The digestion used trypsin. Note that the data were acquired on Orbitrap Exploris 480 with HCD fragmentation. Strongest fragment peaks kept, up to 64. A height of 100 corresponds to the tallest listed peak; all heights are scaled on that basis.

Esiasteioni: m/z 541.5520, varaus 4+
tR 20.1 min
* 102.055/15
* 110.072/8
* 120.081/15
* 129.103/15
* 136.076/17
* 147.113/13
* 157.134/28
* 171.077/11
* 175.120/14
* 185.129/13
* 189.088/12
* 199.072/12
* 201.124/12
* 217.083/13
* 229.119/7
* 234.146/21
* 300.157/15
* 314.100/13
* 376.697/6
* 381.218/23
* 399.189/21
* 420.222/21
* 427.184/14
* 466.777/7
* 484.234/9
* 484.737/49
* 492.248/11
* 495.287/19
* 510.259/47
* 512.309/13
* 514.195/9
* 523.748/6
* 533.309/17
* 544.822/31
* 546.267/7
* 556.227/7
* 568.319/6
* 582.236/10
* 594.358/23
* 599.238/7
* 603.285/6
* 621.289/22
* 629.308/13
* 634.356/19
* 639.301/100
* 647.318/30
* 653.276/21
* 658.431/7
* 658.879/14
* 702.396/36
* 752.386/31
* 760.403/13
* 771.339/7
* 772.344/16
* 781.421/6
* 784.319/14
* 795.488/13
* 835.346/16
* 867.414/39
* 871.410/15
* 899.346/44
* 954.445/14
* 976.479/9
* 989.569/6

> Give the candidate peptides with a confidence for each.
- YRPETLSEVVGHHEIIKR (confidence 0.99)

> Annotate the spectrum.
702.396 is y12(2+); 544.822 is y9(2+); 647.318 is b5; 594.358 is y10(2+); 495.287 is y8(2+); 136.076 is Imm-Y; 102.055 is Imm-E; 658.879 is y11(2+); 175.120 is y1; 760.403 is b6; 795.488 is y6; 629.308 is b5-18; 976.479 is b8; 110.072 is Imm-H; 658.431 is y5; 546.267 is b4; 466.777 is y7(2+); 989.569 is y8
Probably mixed in: EGDFTLTSGR, charge 2, m/z 541.76; its peaks: 420.222 is y4; 533.309 is y5; 634.356 is y6; 781.421 is y7